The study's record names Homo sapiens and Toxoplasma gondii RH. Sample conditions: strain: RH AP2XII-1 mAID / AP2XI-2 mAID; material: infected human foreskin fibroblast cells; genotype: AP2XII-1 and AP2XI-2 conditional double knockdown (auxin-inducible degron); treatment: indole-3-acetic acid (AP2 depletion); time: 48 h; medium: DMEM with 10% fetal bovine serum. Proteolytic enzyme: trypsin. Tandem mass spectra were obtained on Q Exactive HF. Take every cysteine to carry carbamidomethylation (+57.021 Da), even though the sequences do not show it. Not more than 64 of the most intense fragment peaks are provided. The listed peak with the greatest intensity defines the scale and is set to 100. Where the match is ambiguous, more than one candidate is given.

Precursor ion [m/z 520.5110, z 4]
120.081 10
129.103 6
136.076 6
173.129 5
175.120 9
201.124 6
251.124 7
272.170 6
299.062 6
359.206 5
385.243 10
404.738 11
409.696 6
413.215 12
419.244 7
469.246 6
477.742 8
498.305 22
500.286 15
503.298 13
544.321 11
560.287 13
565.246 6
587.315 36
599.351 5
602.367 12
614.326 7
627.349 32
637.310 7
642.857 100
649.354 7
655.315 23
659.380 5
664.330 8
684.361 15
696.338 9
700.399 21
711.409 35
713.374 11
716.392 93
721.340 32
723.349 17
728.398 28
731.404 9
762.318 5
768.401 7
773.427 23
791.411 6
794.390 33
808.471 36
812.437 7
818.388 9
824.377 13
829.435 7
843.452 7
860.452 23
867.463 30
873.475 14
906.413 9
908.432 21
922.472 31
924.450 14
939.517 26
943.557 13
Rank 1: DRLIETLNDTNAYFHEK
P(correct): 99%
Precursor mass error: +3.8 ppm | Matched intensity: 22% | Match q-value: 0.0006 | Species: Toxoplasma gondii | Neutral mass: 2078.015 Da
Interpreted peaks: 413.215 y3, 560.287 y4, 723.349 y5, 794.390 y6, 908.432 y7, 498.305 b4, 627.349 b5, 728.398 b6, 129.103 y1-H2O, 599.351 a5, 700.399 a6, 120.081 imm(F), 136.076 imm(Y)